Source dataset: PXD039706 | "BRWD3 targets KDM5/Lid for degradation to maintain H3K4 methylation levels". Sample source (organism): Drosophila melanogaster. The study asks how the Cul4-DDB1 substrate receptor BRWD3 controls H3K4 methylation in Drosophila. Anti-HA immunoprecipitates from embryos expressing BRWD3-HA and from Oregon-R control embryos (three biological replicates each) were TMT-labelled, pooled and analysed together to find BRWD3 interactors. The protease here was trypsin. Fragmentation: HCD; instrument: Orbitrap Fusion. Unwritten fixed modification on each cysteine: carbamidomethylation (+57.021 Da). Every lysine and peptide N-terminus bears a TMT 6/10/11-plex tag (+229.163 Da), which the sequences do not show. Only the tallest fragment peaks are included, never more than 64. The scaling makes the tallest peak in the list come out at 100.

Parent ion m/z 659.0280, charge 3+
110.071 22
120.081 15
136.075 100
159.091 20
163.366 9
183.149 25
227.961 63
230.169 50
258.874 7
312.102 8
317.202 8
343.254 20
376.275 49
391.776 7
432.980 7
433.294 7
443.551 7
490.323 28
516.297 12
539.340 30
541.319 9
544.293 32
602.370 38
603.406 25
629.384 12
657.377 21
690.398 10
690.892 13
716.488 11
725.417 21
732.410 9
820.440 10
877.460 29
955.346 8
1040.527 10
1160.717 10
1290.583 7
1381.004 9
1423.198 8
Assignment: EANLYGYPIWYK
Estimated probability: 0.99
Mods: only the fixed ones | Elemental formula: C91[13C]8H141N17[15N]2O23 | Error: -1.8 ppm | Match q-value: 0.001 | Source protein: Sphingomyelin phosphodiesterase (Asm, D6W4U0) | Taxon: Drosophila melanogaster | Neutral mass: 1974.062 Da
Fragment annotation: 136.08 (imm Y); 230.17 (cleaved tag); 376.28 (y_1); 544.29 (b_3); 539.34 (y_2); 877.46 (b_6); 657.38 (b_4); 725.42 (y_3); 159.09 (imm W); 629.38 (a_4); 516.30 (a_3); 820.44 (b_5); 1040.53 (b_7)